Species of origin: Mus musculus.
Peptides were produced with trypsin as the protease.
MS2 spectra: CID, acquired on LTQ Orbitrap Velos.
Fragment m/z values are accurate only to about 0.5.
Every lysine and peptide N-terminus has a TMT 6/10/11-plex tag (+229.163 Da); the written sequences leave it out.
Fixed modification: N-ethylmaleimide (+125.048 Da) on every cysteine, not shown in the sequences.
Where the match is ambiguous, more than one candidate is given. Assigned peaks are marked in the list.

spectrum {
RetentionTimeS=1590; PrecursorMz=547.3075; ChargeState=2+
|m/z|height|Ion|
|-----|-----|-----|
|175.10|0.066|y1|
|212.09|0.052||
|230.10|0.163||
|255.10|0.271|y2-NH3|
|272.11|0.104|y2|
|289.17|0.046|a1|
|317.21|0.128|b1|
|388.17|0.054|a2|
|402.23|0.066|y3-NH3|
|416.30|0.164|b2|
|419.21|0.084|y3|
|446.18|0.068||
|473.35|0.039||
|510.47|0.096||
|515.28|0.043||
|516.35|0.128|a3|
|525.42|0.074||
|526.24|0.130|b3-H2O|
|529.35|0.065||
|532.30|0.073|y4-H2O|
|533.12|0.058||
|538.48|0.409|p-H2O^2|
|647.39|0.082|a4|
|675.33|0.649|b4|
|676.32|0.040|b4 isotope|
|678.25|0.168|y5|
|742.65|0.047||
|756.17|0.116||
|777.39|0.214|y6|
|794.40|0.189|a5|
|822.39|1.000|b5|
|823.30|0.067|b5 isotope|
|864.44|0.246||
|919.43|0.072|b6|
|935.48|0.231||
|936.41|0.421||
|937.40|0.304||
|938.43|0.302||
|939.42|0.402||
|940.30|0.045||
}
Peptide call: SVQMFPR
Match confidence: high
Monoisotopic mass: 1092.5953 Da; Error: +4.7 ppm; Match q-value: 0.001; From protein: Beta-hexosaminidase subunit beta (Hexb, P20060); Neutral mass: 1092.600 Da; Order not fixed by the main ion series: Q3-M4